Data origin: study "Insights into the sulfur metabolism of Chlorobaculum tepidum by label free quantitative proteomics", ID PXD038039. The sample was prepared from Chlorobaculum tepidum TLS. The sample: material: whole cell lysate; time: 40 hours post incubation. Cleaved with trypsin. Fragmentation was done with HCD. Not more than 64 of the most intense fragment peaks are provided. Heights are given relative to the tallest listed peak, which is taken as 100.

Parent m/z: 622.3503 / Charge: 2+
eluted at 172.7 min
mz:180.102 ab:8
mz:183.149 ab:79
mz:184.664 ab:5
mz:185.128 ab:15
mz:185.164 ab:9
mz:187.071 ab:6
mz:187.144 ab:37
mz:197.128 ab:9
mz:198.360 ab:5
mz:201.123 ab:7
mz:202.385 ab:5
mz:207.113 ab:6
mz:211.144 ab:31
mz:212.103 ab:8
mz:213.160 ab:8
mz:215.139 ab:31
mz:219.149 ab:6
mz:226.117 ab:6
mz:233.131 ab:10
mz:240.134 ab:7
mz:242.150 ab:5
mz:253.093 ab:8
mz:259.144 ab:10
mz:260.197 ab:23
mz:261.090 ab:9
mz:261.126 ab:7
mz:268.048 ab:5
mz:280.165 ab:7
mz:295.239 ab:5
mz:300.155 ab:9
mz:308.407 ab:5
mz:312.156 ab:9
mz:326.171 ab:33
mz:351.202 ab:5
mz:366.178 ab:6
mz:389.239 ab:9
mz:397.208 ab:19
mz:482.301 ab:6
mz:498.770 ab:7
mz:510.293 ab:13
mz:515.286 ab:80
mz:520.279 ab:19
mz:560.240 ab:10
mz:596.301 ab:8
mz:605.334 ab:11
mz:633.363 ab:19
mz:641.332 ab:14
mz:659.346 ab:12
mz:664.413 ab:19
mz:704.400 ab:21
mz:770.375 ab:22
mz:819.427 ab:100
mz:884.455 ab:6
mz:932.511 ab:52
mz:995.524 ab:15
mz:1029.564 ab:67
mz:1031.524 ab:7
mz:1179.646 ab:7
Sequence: LTPLDALMELK [firm]
Modifications: none | Monoisotopic mass: 1242.6894 Da | Error: -2.7 ppm | Intensity explained: 71% | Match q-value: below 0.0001 | From protein: DNA mismatch repair protein MutS (mutS, Q8KCC0) | Location: 857-867 | Species: Chlorobaculum tepidum | Residues whose order the peaks leave open: L1-T2, L10-K11
Peaks accounted for: 183.149 (PL-CO internal); 185.128 (AL internal); 187.071 (DA internal); 187.144 (a2); 197.128 (b2-H2O); 211.144 (PL internal); 215.139 (b2); 260.197 (y2); 261.090 (ME internal); 300.155 (LDA internal); 326.171 (PLD internal); 389.239 (y3); 397.208 (PLDA internal); 510.293 (PLDAL internal); 515.286 (y9++); 520.279 (y4); 633.363 (y5); 641.332 (PLDALM internal); 704.400 (y6); 819.427 (y7); 932.511 (y8); 1029.564 (y9)